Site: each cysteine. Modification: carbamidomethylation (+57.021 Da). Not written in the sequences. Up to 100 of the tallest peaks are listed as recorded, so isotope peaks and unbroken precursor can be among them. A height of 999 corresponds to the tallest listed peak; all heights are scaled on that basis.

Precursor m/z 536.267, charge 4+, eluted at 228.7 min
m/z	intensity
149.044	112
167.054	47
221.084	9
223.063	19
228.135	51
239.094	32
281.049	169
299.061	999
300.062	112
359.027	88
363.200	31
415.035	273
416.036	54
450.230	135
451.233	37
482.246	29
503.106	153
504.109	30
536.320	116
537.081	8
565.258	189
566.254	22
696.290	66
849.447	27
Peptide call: VQDLDAIHALLEQMDSSTR (confidence 90%)
PTMs: none
Monoisotopic mass: 2141.0423 Da
Matched intensity: 19%
Bonds covered: 6 of 18
Species: Pseudomonas putida
Order not shown by the fragments: V1-Q2, D3-A9, L10-Q13, S17-R19
Annotation:
* 228.135 = b2
* 363.200 = y3
* 450.230 = y4
* 451.233 = y4 isotope
* 482.246 = b9 2+
* 565.258 = y5
* 696.290 = y6

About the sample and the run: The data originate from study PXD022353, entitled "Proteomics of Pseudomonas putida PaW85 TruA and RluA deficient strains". Sample: Pseudomonas putida KT2440. Sample conditions: strain: PaW85 (KT2440 isogenic); material: whole cells; genotype: truA deletion; medium: M9 glucose + casamino acids; time: mid-log phase. The proteins had been digested by trypsin. Acquired on LTQ Orbitrap XL.